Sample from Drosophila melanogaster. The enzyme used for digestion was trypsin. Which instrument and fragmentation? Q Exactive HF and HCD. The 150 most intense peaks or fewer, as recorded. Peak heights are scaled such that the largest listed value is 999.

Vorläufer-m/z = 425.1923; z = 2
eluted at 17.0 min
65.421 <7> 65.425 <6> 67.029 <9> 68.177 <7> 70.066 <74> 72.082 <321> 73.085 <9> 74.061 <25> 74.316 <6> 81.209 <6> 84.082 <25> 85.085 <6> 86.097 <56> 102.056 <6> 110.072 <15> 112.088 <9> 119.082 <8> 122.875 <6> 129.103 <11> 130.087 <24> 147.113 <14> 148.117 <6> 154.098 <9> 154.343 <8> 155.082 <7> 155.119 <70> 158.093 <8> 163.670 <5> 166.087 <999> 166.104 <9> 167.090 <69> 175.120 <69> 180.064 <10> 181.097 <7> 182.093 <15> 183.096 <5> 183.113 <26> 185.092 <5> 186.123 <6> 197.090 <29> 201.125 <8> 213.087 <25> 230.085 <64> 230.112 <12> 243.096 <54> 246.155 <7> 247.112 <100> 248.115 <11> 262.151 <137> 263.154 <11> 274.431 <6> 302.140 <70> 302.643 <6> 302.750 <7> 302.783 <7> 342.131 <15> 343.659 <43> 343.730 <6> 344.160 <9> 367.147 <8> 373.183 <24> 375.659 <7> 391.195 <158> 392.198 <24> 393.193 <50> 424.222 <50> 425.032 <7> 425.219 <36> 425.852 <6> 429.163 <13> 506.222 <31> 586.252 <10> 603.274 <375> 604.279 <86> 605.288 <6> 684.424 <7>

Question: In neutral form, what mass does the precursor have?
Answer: Neutral mass = 2 × (m/z − 1.00728) = 848.370 Da.

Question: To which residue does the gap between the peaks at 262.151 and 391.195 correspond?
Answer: The two peaks differ by 129.044; this matches glutamate (E), residue mass 129.043.

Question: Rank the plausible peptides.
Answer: VM(+15.99)PDESR
Est. probability: 0.99

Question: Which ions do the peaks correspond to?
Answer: 70.07 [Imm-P] | 72.08 [Imm-V] | 73.09 [Imm-V iso1] | 102.06 [Imm-E] | 112.09 [Imm-R-NH3] | 158.09 [y1-NH3] | 175.12 [y1] | 183.11 [b2-CH4SO] | 185.09 [internal-PD-CO] | 213.09 [internal-PD] | 247.11 [b2] | 248.12 [b2 iso1] | 262.15 [y2] | 263.15 [y2 iso1] | 302.14 [y5++] | 302.64 [y5++ iso1] | 342.13 [internal-PDE] | 343.66 [y6-CH4SO++] | 344.16 [y6-CH4SO++ iso1] | 367.15 [y6-NH3++] | 373.18 [y3-H2O] | 375.66 [y6++] | 391.20 [y3] | 392.20 [y3 iso1] | 393.19 [p-CH4SO++] | 429.16 [internal-PDES] | 506.22 [y4] | 586.25 [y5-NH3] | 603.27 [y5] | 604.28 [y5 iso1] | 605.29 [y5 iso2]

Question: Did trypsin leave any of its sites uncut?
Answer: Count: 0.